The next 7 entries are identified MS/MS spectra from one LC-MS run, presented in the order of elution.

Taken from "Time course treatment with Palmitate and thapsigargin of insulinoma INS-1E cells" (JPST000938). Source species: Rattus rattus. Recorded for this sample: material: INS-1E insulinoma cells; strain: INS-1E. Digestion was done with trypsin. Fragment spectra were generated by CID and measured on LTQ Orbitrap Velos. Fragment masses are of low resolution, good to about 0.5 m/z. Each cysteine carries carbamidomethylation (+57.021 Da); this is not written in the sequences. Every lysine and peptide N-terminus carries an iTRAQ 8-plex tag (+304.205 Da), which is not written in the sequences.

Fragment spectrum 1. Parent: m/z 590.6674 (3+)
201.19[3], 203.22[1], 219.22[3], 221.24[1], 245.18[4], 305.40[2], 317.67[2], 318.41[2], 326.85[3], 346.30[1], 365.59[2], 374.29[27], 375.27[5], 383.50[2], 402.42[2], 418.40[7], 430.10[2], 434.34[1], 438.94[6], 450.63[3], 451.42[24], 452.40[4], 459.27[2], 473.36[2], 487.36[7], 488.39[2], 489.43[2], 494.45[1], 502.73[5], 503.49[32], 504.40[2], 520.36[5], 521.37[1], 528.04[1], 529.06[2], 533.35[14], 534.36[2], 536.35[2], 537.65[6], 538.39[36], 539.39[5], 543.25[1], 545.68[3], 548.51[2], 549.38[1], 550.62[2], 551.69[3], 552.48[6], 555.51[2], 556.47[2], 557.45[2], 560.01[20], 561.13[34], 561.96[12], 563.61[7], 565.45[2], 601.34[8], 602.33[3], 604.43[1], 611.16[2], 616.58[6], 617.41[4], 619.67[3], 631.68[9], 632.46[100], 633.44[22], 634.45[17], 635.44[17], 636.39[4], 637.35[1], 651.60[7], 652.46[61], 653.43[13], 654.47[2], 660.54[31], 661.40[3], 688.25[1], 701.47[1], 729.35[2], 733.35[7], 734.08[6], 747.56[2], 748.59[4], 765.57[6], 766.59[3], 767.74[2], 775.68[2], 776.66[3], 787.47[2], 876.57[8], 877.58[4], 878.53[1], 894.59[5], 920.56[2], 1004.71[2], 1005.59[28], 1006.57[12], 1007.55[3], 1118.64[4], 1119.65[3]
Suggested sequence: LDVPM[Oxidation]ELNSK
ID confidence: very strong
Alternatives: none in contention
Backbone bonds with an ion: 8 of 9
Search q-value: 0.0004
Source protein: Basal cell adhesion molecule (Bcam, Q9ESS6)
Measured neutral mass: 1768.980 Da
Assigned peaks:
m/z 451.42: y1+
m/z 538.39: y2+
m/z 652.46: y3+
m/z 765.57: y4+
m/z 894.59: y5+
m/z 418.40: b1+
m/z 533.35: b2+
m/z 632.46: b3+
m/z 876.57: b5+
m/z 1005.59: b6+
m/z 503.49: b6++
m/z 1118.64: b7+
m/z 560.01: b7++
m/z 660.54: b9++
m/z 520.36: y2-H2O+
m/z 635.44: y3-NH3+
m/z 747.56: y4-H2O+
m/z 452.40: y1+ isotope
m/z 521.37: y2-H2O+ isotope
m/z 534.36: b2+ isotope
m/z 539.39: y2+ isotope
m/z 633.44: b3+ isotope
m/z 636.39: y3-NH3+ isotope
m/z 653.43: y3+ isotope
m/z 766.59: y4+ isotope
m/z 1006.57: b6+ isotope
m/z 1119.65: b7+ isotope

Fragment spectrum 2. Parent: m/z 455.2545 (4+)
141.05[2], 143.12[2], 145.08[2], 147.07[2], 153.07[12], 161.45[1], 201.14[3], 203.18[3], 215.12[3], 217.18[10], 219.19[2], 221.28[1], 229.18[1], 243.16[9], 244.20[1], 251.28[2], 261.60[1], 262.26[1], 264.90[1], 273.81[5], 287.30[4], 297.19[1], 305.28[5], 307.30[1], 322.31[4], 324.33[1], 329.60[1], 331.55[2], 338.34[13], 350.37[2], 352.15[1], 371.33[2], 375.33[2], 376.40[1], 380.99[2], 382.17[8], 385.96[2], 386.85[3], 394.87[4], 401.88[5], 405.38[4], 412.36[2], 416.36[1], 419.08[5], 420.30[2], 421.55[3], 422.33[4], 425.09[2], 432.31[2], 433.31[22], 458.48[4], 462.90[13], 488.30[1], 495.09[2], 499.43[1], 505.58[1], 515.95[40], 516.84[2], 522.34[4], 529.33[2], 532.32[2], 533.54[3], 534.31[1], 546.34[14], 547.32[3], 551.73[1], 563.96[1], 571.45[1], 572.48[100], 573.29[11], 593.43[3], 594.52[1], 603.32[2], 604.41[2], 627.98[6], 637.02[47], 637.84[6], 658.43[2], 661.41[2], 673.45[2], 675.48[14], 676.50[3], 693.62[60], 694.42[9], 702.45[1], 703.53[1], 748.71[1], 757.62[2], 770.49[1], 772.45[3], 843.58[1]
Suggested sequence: QLELDLNDERLR
ID confidence: very strong
Alternatives: none in contention
Backbone bonds with an ion: 6 of 11
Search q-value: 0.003
Source protein: Unconventional myosin-Va (Myo5a, Q9QYF3)
Measured neutral mass: 1816.989 Da
Assigned peaks:
m/z 401.88: y6++
m/z 458.48: y7++
m/z 515.95: y8++
m/z 572.48: y9++
m/z 382.17: y9+++
m/z 637.02: y10++
m/z 693.62: y11++
m/z 462.90: y11+++
m/z 433.31: b1+
m/z 217.18: b1++
m/z 546.34: b2+
m/z 675.48: b3+
m/z 529.33: b2-NH3+
m/z 658.43: b3-NH3+
m/z 405.38: a1+
m/z 338.34: b3++ or y8-H2O+++
m/z 547.32: b2+ isotope
m/z 676.50: b3+ isotope

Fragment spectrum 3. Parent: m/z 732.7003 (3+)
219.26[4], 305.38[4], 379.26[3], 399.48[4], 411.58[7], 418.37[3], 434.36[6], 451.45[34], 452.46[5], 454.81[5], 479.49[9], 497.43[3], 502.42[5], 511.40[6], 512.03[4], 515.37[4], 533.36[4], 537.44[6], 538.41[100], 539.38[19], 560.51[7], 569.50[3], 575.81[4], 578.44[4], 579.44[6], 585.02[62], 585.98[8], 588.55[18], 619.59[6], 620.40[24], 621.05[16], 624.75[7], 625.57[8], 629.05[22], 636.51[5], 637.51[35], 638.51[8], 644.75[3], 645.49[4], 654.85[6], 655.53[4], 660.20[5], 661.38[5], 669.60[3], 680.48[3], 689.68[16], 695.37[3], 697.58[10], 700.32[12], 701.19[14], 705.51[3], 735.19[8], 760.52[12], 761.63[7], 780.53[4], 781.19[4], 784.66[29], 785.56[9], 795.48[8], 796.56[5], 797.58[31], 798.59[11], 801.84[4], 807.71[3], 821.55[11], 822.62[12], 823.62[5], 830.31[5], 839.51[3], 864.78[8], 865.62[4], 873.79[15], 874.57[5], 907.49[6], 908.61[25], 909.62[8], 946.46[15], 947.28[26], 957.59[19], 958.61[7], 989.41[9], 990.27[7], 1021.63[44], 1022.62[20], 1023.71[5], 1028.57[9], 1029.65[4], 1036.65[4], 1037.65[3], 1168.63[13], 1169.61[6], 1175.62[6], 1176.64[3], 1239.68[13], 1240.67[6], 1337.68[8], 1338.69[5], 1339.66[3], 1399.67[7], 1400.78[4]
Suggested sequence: EVM[Oxidation]DLIM[Oxidation]ACCVSK
ID confidence: very strong
Alternatives: none in contention
Backbone bonds with an ion: 11 of 12
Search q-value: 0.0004
Source protein: Exportin-5 (Xpo5, A0A8I6AKL8)
Measured neutral mass: 2195.079 Da
Assigned peaks:
m/z 451.45: y1+
m/z 538.41: y2+
m/z 637.51: y3+
m/z 797.58: y4+
m/z 957.59: y5+
m/z 479.49: y5++
m/z 1028.57: y6+
m/z 1175.62: y7+
m/z 588.55: y7++
m/z 533.36: b2+
m/z 680.48: b3+
m/z 795.48: b4+
m/z 908.61: b5+
m/z 1021.63: b6+
m/z 511.40: b6++
m/z 1168.63: b7+
m/z 585.02: b7++
m/z 1239.68: b8+
m/z 620.40: b8++
m/z 1399.67: b9+
m/z 700.32: b9++
m/z 873.79: b12++ or y12-NH3++
m/z 452.46: y1+ isotope
m/z 539.38: y2+ isotope
m/z 638.51: y3+ isotope
m/z 796.56: b4+ isotope
m/z 798.59: y4+ isotope
m/z 909.62: b5+ isotope
m/z 958.61: y5+ isotope
m/z 1022.62: b6+ isotope
m/z 1029.65: y6+ isotope
m/z 1169.61: b7+ isotope
m/z 1176.64: y7+ isotope
m/z 1240.67: b8+ isotope
m/z 1400.78: b9+ isotope

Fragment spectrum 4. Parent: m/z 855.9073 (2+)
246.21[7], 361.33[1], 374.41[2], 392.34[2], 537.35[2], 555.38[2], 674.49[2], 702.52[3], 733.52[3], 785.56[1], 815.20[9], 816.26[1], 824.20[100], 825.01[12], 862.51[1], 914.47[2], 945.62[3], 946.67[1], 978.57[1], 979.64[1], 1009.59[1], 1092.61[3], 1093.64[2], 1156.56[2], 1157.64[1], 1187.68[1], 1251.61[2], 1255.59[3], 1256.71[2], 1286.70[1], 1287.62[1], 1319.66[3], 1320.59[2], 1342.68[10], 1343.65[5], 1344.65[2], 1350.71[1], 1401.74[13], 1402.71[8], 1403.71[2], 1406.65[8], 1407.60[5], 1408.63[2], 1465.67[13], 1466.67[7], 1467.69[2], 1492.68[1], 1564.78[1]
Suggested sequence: SYFM[Oxidation]ECLVDAR
ID confidence: strong
Alternatives: none in contention
Backbone bonds with an ion: 6 of 10
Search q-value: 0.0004
Measured neutral mass: 1709.800 Da
Assigned peaks:
m/z 246.21: y2+
m/z 733.52: y6+
m/z 1319.66: y10+
m/z 392.34: b1+
m/z 702.52: b3+
m/z 978.57: b5+
m/z 1251.61: b7+
m/z 1350.71: b8+
m/z 1465.67: b9+
m/z 537.35: b2-H2O+
m/z 674.49: a3+
m/z 979.64: b5+ isotope
m/z 1320.59: y10+ isotope
m/z 1466.67: b9+ isotope

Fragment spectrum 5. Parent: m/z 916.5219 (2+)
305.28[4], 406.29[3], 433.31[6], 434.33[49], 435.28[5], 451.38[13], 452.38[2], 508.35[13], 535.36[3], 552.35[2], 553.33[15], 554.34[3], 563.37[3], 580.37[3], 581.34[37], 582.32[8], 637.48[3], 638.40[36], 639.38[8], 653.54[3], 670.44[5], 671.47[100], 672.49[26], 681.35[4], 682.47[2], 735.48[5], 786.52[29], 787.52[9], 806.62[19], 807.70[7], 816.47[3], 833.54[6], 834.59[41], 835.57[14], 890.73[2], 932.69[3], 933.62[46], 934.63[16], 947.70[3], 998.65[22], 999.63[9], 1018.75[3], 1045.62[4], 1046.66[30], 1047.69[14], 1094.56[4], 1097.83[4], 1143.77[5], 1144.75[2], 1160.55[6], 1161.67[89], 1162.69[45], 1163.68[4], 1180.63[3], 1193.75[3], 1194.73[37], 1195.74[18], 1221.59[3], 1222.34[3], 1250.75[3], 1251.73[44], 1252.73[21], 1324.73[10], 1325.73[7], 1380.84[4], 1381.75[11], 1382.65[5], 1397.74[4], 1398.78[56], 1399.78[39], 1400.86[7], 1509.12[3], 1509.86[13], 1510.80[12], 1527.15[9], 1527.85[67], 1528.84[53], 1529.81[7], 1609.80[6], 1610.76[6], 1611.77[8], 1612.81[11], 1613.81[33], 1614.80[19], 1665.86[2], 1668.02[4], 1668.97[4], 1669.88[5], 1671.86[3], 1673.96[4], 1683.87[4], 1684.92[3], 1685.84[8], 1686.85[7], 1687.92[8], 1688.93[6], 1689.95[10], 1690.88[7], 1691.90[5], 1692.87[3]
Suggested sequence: EFGPVVIDYGK
ID confidence: very strong
Alternatives: none in contention
Backbone bonds with an ion: 10 of 10
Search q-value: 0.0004
Measured neutral mass: 1831.029 Da
Assigned peaks:
m/z 451.38: y1+
m/z 508.35: y2+
m/z 671.47: y3+
m/z 786.52: y4+
m/z 998.65: y6+
m/z 1097.83: y7+
m/z 1194.73: y8+
m/z 1251.73: y9+
m/z 1398.78: y10+
m/z 434.33: b1+
m/z 581.34: b2+
m/z 638.40: b3+
m/z 735.48: b4+
m/z 834.59: b5+
m/z 933.62: b6+
m/z 1046.66: b7+
m/z 1161.67: b8+
m/z 1324.73: b9+
m/z 1381.75: b10+
m/z 433.31: y1-H2O+
m/z 653.54: y3-H2O+
m/z 1380.84: y10-H2O+
m/z 563.37: b2-H2O+
m/z 816.47: b5-H2O+
m/z 1143.77: b8-H2O+
m/z 406.29: a1+
m/z 553.33: a2+
m/z 806.62: a5+
m/z 435.28: b1+ isotope
m/z 452.38: y1+ isotope
m/z 582.32: b2+ isotope
m/z 639.38: b3+ isotope
m/z 672.49: y3+ isotope
m/z 787.52: y4+ isotope
m/z 835.57: b5+ isotope
m/z 934.63: b6+ isotope
m/z 999.63: y6+ isotope
m/z 1047.69: b7+ isotope
m/z 1144.75: b8-H2O+ isotope
m/z 1162.69: b8+ isotope
m/z 1195.74: y8+ isotope
m/z 1252.73: y9+ isotope
m/z 1325.73: b9+ isotope
m/z 1382.65: b10+ isotope
m/z 1399.78: y10+ isotope

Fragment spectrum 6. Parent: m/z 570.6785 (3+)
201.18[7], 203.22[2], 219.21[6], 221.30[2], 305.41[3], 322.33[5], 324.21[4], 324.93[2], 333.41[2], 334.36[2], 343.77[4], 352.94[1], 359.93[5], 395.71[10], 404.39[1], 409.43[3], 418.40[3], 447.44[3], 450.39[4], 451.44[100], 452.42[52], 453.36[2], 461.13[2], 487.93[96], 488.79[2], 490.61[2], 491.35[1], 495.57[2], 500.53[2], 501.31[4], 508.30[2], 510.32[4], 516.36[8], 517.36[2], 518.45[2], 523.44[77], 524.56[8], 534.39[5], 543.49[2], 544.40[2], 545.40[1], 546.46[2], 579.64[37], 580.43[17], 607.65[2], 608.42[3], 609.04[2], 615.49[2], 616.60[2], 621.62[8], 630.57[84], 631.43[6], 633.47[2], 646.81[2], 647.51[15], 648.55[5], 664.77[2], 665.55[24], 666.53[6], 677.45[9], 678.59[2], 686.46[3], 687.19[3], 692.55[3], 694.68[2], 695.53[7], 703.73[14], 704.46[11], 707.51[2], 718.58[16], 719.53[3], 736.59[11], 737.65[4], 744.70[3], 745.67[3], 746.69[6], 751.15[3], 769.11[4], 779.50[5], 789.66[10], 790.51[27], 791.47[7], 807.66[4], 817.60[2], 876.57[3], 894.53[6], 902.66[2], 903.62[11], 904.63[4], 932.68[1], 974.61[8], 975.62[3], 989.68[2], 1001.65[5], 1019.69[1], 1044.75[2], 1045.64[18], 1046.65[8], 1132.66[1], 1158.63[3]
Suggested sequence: GEADILAALTK
ID confidence: very strong
Alternatives: none in contention
Backbone bonds with an ion: 7 of 10
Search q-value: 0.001
Measured neutral mass: 1709.014 Da
Assigned peaks:
m/z 451.44: y1+
m/z 665.55: y3+
m/z 736.59: y4+
m/z 807.66: y5+
m/z 677.45: b4+
m/z 790.51: b5+
m/z 903.62: b6+
m/z 974.61: b7+
m/z 487.93: b7++
m/z 1045.64: b8+
m/z 523.44: b8++
m/z 579.64: b9++
m/z 630.57: b10++
m/z 647.51: y3-H2O+
m/z 718.58: y4-H2O+
m/z 789.66: y5-H2O+
m/z 902.66: y6-H2O+
m/z 544.40: b3-H2O+
m/z 334.36: a1+
m/z 666.53: y3+ isotope
m/z 678.59: b4+ isotope
m/z 737.65: y4+ isotope
m/z 791.47: b5+ isotope
m/z 904.63: b6+ isotope
m/z 975.62: b7+ isotope
m/z 1046.65: b8+ isotope

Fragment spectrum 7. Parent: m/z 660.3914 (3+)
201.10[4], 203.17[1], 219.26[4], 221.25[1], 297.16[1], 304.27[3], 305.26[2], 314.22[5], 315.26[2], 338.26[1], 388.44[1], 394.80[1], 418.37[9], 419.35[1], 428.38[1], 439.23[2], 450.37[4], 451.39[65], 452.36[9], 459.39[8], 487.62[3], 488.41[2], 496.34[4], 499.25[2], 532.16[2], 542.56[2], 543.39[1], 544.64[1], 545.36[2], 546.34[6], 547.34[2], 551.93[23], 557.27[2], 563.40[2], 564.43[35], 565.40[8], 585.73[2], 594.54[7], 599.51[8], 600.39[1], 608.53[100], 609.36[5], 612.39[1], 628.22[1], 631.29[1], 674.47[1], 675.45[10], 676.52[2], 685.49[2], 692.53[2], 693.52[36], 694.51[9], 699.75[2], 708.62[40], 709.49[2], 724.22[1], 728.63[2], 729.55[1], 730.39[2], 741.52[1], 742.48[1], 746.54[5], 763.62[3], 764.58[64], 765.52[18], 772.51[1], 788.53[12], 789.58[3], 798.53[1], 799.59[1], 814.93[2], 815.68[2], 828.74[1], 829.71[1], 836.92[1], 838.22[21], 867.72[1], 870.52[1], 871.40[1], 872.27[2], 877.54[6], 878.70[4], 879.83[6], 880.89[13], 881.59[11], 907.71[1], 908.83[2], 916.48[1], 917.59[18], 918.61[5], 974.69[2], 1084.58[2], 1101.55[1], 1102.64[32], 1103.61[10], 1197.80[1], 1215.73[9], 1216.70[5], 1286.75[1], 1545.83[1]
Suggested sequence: LQELEGQIAELK
ID confidence: very strong
Alternatives: none in contention
Backbone bonds with an ion: 11 of 11
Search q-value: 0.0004
Source protein: Kinesin family member 4A (Kif4a, E9PSJ3)
Measured neutral mass: 1978.152 Da
Assigned peaks:
m/z 451.39: y1+
m/z 564.43: y2+
m/z 693.52: y3+
m/z 764.58: y4+
m/z 877.54: y5+
m/z 418.37: b1+
m/z 546.34: b2+
m/z 675.45: b3+
m/z 788.53: b4+
m/z 917.59: b5+
m/z 974.69: b6+
m/z 1102.64: b7+
m/z 551.93: b7++
m/z 1215.73: b8+
m/z 608.53: b8++
m/z 708.62: b10++
m/z 746.54: y4-H2O+
m/z 599.51: b8-H2O++
m/z 419.35: b1+ isotope
m/z 452.36: y1+ isotope
m/z 547.34: b2+ isotope
m/z 565.40: y2+ isotope
m/z 694.51: y3+ isotope
m/z 765.52: y4+ isotope
m/z 789.58: b4+ isotope
m/z 878.70: y5+ isotope
m/z 918.61: b5+ isotope
m/z 1103.61: b7+ isotope
m/z 1216.70: b8+ isotope